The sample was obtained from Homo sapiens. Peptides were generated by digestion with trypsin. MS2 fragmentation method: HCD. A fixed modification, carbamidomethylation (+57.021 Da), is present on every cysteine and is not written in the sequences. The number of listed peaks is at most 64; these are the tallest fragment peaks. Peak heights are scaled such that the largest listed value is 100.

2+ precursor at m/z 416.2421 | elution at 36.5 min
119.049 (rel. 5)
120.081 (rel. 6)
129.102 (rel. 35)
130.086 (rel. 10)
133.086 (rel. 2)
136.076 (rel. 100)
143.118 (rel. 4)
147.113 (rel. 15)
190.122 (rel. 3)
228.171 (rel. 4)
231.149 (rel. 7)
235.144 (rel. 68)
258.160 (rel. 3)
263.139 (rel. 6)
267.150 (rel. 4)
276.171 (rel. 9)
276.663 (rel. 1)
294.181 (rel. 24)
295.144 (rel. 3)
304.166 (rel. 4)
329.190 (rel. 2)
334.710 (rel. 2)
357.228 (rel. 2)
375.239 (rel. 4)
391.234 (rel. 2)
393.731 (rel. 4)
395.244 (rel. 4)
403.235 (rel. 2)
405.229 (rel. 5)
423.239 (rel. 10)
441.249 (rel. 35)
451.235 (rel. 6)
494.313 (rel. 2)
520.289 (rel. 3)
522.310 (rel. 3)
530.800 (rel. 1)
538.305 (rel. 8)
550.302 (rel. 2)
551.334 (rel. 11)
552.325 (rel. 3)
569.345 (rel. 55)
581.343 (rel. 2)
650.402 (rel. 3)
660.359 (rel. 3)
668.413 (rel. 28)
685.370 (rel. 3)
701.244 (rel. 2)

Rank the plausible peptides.
YVKFFK
ID confidence: secure, 99%
Competing matches: none

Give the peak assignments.
136.076 → Y immonium
235.144 → a2
569.345 → y4
129.102 → y1-H2O
441.249 → y3
668.413 → y5
294.181 → y2
147.113 → y1
551.334 → y4-H2O
130.086 → y1-NH3
423.239 → y3-H2O
276.171 → y2-H2O
538.305 → b4
120.081 → F immonium
263.139 → b2
267.150 → internal-FF-CO
228.171 → internal-VK
375.239 → internal-VKF
685.370 → b5
295.144 → internal-FF
520.289 → b4-H2O
522.310 → internal-VKFF
334.710 → y5++
391.234 → b3
276.663 → y4-NH3++

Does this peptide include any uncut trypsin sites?
1, on the C-terminal side of K3.